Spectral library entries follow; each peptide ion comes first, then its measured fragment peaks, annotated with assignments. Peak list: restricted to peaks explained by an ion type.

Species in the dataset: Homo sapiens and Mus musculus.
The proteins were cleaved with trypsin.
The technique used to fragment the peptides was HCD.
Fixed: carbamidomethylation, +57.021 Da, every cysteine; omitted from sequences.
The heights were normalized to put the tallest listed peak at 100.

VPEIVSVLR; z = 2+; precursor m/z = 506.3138
158.0917	6	y1-NH3
169.1335	19	a2
175.1194	26	y1
197.1277	19	b2
199.1078	22	internal PE-CO
227.1022	43	internal PE
288.2004	7	y2
326.1703	10	b3
340.1873	16	internal PEI
439.2545	9	b4
456.7774	100	y8++
474.3043	21	y4
573.3729	46	y5
686.4572	63	y6
815.4995	79	y7
912.5569	28	y8
Conf.: very strong

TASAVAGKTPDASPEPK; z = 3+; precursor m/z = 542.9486
129.1020	65	y1-H2O
130.0863	9	y1-NH3
145.0970	100	a2
147.1129	19	y1
173.0918	55	b2
226.1553	10	y2-H2O
242.1142	13	b3-H2O
244.1652	50	y2
257.1620	14	internal AGK
258.1441	28	internal SAV
260.1248	9	b3
313.1497	25	b4-H2O
358.2101	17	internal AGKT
420.7069	10	y8++
470.2587	17	y4
563.7922	9	y11++
599.3061	25	y12++
628.3320	18	y6
648.8440	16	y13++
727.8782	28	y15++
840.4104	82	y8
941.4586	33	y9
1126.5669	13	y11
1197.6141	10	y12
Conf.: very strong